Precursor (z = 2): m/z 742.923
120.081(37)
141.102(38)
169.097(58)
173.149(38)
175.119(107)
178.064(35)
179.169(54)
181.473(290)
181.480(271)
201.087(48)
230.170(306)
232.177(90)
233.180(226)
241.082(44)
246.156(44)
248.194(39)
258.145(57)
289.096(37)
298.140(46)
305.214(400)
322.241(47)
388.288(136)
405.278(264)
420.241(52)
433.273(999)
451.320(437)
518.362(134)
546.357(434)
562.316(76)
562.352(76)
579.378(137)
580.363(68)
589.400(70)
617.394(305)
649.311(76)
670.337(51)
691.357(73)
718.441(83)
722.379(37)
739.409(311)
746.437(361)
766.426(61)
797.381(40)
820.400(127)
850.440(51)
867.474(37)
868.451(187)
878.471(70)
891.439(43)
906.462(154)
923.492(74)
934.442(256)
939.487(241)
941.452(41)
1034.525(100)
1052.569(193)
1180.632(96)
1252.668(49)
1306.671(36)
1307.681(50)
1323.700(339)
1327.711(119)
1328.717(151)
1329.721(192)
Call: [TMTpro]-QLAEC[Carbamidomethyl]QK[TMTpro] (prob. 0.99)
Formula: C51[13C]14H111N13[15N]4O19S
Theoretical neutral mass: 1483.8314 Da
Share of listed intensity explained: 56%
Precursor neutral mass: 1483.831 Da
Residues whose order the peaks leave open: none
Peak identities: 201.087 internal AE, 289.096 internal C[Carbamidomethyl]Q, 305.214 tag ion, 405.278 a1, 433.273 b1, 451.320 y1, 518.362 a2, 546.357 b2, 562.352 y2-NH3, 579.378 y2, 589.400 a3, 617.394 b3, 718.441 a4, 722.379 y3-NH3, 739.409 y3, 746.437 b4, 850.440 y4-H2O, 868.451 y4, 878.471 a5, 906.462 b5, 939.487 y5, 1034.525 b6, 1052.569 y6

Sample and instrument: The study covers Homo sapiens and Mus musculus. Conditions of this sample: run type: fraction series; material: hippocampus; tmt channels: wild type and Crbn knockout mice (4 each); fraction: 4. Digest: trypsin. The measurements used Orbitrap Eclipse as the mass spectrometer and HCD for fragmentation.